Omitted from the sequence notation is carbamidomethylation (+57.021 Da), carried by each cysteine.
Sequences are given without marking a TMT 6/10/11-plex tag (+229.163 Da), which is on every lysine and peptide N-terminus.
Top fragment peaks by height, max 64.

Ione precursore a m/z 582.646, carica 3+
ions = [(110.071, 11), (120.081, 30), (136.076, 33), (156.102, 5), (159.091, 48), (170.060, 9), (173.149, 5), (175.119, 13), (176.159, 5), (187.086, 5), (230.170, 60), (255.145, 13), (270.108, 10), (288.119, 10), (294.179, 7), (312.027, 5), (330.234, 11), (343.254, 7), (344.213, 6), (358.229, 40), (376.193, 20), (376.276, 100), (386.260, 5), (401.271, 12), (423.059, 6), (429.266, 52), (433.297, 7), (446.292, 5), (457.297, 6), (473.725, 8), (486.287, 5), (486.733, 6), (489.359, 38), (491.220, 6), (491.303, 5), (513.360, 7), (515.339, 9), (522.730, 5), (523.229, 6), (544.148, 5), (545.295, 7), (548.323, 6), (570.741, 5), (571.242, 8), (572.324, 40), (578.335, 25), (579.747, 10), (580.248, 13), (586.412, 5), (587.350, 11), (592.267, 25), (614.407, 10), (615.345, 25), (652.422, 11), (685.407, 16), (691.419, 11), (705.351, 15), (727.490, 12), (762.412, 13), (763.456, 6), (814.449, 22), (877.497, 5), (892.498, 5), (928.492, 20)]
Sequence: NLDLENLITDSNR, secure
Theoretical neutral mass: 1744.9158 Da | Bonds covered: 11 of 12 | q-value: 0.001 | Precursor neutral mass: 1744.916 Da | Residues the ladder does not order: S11-N12
Fragment assignments:
175.12,y1
230.17,tag ion
344.21,b1
376.19,y3
457.30,b2
491.22,y4
572.32,b3
592.27,y5
685.41,b4
705.35,y6
814.45,b5
928.49,b6

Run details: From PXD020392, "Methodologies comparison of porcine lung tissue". Organism of origin: Sus scrofa domesticus. Sample conditions: material: lung tissue; tmt mix: control and hydrogen sulfide inhalation lung samples; fraction: fraction 4. Cleavage enzyme: trypsin. The instrument in this experiment was Orbitrap Fusion Lumos; ions were fragmented by HCD.